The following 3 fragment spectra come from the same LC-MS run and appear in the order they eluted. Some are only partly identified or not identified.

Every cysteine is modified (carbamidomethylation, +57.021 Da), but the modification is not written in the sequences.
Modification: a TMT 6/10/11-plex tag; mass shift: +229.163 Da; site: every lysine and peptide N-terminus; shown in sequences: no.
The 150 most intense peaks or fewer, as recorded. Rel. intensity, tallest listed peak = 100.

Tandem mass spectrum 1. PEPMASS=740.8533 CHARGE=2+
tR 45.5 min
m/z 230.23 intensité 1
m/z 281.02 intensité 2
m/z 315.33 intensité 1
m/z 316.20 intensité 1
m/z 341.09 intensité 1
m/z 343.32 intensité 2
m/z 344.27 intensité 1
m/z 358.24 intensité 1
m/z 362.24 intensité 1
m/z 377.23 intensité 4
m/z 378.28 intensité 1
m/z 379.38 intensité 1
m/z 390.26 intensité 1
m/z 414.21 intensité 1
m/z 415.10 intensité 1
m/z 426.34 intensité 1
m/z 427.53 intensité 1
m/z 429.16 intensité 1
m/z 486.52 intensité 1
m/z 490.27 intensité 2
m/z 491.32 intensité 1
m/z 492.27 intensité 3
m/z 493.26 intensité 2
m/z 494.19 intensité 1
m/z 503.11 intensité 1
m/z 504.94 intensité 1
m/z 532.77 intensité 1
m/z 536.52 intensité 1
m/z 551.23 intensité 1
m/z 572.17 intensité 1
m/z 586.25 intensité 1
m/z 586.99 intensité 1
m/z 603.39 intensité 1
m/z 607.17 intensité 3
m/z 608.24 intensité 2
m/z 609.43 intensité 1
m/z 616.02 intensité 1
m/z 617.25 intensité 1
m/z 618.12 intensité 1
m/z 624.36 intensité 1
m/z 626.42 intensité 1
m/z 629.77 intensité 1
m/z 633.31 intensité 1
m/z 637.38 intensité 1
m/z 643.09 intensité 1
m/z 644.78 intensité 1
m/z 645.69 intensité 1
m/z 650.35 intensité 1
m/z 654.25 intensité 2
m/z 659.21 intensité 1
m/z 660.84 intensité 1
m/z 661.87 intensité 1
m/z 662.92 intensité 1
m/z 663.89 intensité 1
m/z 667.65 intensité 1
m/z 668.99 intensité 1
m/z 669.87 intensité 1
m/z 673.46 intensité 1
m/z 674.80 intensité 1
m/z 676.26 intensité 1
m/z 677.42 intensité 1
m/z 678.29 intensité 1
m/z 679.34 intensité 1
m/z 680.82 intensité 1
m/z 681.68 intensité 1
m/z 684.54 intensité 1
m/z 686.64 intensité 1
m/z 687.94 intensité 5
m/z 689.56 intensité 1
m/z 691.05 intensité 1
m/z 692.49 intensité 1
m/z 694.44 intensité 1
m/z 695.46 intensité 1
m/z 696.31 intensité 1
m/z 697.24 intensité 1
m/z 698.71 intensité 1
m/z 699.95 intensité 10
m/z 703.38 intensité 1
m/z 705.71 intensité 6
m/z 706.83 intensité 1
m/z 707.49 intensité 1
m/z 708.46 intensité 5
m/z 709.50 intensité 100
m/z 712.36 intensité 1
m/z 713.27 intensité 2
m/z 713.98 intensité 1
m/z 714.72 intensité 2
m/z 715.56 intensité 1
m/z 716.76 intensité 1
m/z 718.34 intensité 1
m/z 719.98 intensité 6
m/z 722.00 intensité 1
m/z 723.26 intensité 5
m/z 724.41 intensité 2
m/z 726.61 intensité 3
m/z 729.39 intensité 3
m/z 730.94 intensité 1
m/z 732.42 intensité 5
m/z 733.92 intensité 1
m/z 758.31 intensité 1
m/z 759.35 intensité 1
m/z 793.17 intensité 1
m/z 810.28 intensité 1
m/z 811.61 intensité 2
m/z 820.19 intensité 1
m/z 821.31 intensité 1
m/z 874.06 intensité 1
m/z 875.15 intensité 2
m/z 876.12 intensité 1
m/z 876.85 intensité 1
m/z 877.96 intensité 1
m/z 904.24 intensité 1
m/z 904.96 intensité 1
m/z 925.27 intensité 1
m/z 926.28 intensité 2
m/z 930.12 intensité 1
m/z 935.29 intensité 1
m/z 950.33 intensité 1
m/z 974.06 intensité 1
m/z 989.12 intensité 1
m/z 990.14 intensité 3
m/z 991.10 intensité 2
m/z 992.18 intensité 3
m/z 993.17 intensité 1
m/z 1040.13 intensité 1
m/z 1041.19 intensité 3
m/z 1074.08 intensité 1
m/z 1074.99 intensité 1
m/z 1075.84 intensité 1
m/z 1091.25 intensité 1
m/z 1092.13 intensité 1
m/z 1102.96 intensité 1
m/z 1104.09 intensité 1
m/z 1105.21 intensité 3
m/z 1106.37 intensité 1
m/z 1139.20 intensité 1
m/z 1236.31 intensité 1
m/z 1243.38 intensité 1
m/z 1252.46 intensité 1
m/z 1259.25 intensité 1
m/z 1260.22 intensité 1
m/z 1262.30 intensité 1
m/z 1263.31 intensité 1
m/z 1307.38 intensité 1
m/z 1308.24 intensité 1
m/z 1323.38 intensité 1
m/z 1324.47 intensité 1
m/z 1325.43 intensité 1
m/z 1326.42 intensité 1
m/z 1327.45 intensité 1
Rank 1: LM(ox)PTADDDMAR
Estimated confidence: very likely
Cleavages seen: 3 of 10
Residues the ladder does not order: L1-D6, M9-R11
Assignments: 377.23 (y3+), 378.28 (y3+ isotope), 492.27 (y4+), 607.17 (y5+)

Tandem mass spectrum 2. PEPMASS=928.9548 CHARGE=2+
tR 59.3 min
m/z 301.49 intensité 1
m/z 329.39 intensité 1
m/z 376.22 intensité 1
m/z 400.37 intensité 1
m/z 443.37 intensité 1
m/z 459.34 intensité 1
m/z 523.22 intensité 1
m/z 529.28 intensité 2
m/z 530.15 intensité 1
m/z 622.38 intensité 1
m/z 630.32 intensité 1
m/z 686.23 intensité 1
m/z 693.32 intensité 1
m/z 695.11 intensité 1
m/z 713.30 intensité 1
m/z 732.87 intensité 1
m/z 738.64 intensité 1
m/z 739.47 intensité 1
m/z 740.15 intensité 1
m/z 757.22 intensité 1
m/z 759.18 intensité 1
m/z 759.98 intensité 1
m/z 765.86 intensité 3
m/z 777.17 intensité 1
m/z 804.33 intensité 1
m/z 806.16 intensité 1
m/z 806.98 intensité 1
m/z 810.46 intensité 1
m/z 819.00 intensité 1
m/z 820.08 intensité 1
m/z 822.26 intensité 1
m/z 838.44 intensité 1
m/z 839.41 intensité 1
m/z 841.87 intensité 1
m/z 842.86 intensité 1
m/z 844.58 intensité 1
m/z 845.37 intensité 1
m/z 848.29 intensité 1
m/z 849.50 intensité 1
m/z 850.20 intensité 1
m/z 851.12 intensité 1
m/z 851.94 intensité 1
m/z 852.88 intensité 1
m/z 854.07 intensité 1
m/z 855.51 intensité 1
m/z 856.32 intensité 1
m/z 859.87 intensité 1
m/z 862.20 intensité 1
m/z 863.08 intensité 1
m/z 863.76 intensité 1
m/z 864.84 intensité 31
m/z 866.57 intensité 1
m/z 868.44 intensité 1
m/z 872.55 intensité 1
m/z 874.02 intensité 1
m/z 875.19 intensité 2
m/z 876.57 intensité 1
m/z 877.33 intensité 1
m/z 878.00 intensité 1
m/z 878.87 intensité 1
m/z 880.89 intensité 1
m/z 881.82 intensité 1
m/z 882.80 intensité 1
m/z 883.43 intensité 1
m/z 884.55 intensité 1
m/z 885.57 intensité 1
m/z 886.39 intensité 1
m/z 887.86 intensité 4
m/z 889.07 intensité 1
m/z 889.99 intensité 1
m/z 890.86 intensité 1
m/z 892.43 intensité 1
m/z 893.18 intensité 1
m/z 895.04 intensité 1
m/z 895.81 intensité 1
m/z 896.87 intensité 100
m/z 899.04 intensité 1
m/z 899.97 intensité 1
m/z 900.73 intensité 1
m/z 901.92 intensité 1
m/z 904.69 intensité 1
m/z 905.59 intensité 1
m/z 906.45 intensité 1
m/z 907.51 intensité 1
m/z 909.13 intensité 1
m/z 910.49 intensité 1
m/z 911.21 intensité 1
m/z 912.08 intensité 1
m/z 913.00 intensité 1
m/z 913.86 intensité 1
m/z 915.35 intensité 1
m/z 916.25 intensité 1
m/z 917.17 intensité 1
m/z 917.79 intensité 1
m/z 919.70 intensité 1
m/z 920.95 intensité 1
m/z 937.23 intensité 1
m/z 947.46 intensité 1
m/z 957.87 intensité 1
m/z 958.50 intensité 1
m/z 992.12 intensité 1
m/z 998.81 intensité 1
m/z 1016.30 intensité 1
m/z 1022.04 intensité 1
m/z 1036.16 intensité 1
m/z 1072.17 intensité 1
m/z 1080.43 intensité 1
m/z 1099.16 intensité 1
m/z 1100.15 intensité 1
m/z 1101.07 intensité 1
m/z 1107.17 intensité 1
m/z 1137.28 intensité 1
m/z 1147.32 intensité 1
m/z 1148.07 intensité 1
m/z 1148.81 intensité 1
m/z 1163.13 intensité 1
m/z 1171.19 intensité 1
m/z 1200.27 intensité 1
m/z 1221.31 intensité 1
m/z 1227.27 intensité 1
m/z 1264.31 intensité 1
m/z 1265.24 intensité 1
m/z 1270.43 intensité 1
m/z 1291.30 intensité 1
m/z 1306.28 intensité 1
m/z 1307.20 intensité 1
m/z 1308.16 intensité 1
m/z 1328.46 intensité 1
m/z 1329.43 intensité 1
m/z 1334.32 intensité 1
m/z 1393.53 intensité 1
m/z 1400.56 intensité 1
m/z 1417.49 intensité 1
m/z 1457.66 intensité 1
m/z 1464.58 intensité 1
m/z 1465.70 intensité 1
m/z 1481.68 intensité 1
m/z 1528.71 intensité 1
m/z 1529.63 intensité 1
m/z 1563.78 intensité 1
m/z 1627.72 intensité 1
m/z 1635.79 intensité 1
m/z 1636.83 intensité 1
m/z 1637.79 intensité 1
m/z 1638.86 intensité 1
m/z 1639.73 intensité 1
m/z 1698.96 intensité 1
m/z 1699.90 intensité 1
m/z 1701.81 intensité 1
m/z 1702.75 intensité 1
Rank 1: VAETM(ox)CYAYM(ox)K
Estimated confidence: toss-up
Assignments: none made

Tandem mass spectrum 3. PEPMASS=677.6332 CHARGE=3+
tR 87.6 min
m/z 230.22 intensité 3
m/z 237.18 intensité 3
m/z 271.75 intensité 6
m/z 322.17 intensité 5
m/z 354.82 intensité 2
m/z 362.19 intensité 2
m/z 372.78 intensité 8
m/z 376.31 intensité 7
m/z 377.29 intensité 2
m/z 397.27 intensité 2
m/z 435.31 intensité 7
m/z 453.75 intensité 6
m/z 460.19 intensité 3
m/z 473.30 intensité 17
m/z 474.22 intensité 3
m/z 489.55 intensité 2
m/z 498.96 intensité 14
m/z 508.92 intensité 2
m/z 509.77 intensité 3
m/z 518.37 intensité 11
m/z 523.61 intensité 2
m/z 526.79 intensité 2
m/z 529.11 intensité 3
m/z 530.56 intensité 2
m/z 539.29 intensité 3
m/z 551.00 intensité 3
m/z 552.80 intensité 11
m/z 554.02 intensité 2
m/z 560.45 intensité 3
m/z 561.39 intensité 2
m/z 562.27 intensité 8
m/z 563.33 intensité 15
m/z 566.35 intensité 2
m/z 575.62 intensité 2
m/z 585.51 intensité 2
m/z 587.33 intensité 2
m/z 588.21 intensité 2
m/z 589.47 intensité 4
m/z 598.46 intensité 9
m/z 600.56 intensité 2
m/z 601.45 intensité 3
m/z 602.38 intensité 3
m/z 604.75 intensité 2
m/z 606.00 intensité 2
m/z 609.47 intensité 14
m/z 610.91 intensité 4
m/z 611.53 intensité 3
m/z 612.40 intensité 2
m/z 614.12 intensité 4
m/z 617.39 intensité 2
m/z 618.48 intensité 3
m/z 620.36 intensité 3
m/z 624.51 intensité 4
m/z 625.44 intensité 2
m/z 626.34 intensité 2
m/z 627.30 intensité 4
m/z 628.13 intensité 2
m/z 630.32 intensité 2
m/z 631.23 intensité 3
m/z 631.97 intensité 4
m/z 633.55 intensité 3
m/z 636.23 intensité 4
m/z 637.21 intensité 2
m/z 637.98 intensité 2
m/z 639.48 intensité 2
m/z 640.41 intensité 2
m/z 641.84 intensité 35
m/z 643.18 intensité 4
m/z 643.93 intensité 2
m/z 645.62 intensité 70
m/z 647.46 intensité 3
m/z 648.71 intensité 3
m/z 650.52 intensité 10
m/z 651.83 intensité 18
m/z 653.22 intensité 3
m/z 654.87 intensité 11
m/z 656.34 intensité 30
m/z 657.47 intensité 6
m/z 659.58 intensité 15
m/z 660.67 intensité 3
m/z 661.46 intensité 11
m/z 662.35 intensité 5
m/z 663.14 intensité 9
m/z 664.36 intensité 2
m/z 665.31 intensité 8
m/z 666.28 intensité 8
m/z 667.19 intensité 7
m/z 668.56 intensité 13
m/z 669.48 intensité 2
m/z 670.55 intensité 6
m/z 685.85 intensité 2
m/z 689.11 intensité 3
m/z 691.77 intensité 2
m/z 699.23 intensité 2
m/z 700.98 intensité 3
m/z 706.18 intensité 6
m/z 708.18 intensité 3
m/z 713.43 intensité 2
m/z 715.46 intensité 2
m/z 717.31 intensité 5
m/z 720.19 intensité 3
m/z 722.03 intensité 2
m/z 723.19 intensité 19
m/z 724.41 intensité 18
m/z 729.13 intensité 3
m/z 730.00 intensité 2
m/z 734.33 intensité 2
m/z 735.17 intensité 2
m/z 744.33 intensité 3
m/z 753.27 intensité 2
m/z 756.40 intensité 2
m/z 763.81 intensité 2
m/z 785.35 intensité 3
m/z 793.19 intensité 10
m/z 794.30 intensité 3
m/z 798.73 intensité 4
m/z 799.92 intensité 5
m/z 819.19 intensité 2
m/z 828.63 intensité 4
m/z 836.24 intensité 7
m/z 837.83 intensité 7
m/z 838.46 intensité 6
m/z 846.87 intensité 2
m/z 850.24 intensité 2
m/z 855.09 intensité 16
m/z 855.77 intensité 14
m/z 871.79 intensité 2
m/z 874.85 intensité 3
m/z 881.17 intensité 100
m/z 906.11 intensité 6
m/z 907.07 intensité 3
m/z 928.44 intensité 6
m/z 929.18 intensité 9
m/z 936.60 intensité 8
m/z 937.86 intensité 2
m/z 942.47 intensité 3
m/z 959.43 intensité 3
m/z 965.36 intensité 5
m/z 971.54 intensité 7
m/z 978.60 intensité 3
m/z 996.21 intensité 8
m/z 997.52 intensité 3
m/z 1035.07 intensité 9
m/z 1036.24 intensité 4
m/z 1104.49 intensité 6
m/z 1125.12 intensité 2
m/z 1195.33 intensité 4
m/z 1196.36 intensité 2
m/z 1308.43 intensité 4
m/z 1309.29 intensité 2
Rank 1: DM(ox)GEDLECLCQIM(ox)R
Estimated confidence: very likely
Cleavages seen: 6 of 13
Residues the ladder does not order: D1-D5, L6-E7, C10-I12
Assignments: 322.17 (y2+), 498.96 (y7++), 518.37 (b7++), 563.33 (y4+ or y8++), 598.46 (b8++), 645.62 (b9-H2O++), 654.87 (b9++), 723.19 (y5+), 793.19 (b5+), 794.30 (b5+ isotope), 836.24 (y6+), 855.09 (b12++), 929.18 (b13++), 996.21 (y7+), 1195.33 (b8+), 1196.36 (b8+ isotope), 1308.43 (b9+), 1309.29 (b9+ isotope)

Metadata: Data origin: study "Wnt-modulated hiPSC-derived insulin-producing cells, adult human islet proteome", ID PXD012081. The sample under study is from Homo sapiens. Sample conditions: run type: fraction series; material: hiPSC-derived pancreatic endocrine cells and adult pancreatic islets (mixed in TMT pool); extract: basic pH reversed-phase peptide fraction. Protein cleavage by trypsin. Instrument used: Orbitrap Fusion. Fragmentation used: CID. Fragments were measured at unit resolution, so match them within 0.5 m/z.